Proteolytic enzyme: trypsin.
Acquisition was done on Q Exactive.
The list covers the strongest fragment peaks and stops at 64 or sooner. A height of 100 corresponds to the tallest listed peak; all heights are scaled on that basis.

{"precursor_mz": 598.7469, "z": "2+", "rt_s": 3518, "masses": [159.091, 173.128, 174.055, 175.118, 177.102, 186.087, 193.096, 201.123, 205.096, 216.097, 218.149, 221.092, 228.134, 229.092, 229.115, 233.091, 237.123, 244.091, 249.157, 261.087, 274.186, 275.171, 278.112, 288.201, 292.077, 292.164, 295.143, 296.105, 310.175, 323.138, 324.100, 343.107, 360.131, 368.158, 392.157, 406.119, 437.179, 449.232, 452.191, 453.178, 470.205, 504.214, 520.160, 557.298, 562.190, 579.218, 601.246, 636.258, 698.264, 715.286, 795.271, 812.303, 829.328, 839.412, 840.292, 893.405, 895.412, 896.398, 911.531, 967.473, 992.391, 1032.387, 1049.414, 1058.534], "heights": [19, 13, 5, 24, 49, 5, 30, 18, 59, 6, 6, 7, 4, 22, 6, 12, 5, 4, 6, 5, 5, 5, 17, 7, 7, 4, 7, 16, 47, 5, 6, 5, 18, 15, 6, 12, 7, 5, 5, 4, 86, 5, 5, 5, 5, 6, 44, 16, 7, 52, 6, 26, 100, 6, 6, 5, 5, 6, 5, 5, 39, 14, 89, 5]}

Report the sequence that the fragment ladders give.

Precursor neutral mass is 1195.479 Da (m/z 598.7469, charge state 2+).

y series, C-terminal residue first, counted from water plus a proton (19.018):
y2 310.175: +291.157 = a mass that would fit K + Y
y3 470.205: +160.030 = C(+57.02)
y4 601.246: +131.041 = M
y5 715.286: +114.040 = N
y6 829.328: +114.042 = N
y7 992.391: +163.063 = Y
y8 1049.414: +57.023 = G
Last y ion to MH+: 147.07 = F

With a proton (1.007) as the starting point, the b ladder from the N-terminus reads:
b2 205.096: +204.089 = a mass that would fit F + G
b3 368.158: +163.062 = Y

Partial sequence: FGYNNMC[Carbamidomethyl][291.157 Da].

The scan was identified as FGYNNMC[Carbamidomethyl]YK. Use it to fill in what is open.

The gap of 291.157 is YK, calculated 291.158.
Its calculated mass is 1195.479 Da, and the precursor gives 1195.479.

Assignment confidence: high
Ions assigned: y2 +YK = 310.175; y3 +C[Carbamidomethyl] = 470.205; y4 +M = 601.246; y5 +N = 715.286; y6 +N = 829.328; y7 +Y = 992.391; y8 +G = 1049.414; b2 +FG = 205.096; b3 +Y = 368.158; y2-H2O = 292.164; y3-H2O = 452.191; y3-NH3 = 453.178; y5-NH3 = 698.264; y6-NH3 = 812.303; b5-NH3 = 579.218; a2 = 177.102; int. GY-CO = 193.096; int. GY = 221.092; int. NN = 229.092; int. YN = 278.112; int. MC[Carbamidomethyl] = 292.077; int. C[Carbamidomethyl]Y-CO = 296.105; int. C[Carbamidomethyl]Y = 324.100; int. NNM = 360.131; int. YNN = 392.157; int. NMC[Carbamidomethyl] = 406.119; int. NNMC[Carbamidomethyl] = 520.160